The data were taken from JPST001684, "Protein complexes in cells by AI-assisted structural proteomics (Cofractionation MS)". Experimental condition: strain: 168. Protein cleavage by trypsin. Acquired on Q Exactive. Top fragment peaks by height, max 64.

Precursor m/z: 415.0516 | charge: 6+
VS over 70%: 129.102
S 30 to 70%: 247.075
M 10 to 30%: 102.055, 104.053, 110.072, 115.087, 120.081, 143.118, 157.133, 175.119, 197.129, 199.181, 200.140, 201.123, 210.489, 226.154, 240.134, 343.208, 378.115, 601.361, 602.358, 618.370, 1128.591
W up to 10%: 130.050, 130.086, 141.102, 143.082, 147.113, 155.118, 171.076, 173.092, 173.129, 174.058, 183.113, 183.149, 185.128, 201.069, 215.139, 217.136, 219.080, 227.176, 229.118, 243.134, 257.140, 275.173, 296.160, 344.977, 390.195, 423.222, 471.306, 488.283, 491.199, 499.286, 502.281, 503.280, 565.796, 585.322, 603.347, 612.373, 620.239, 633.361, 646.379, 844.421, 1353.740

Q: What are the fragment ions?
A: 175.12 [y1], 343.21 [y3], 471.31 [y4], 618.37 [y5], 1128.59 [y9], 1353.74 [y11], 247.08 [b2], 378.12 [b3], 491.20 [b4], 620.24 [b5], 219.08 [a2], 102.06 [Imm-E], 104.05 [Imm-M], 110.07 [Imm-H], 120.08 [Imm-F]

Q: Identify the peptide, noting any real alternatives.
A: MDMIELAAEKPKPEFHFKPAR (prob. 0.99)

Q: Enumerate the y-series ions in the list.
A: y1, y3, y4, y5, y9 and y11.

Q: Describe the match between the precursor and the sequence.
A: Using the theoretical m/z of 415.0516, one obtains an error of +0.1 ppm.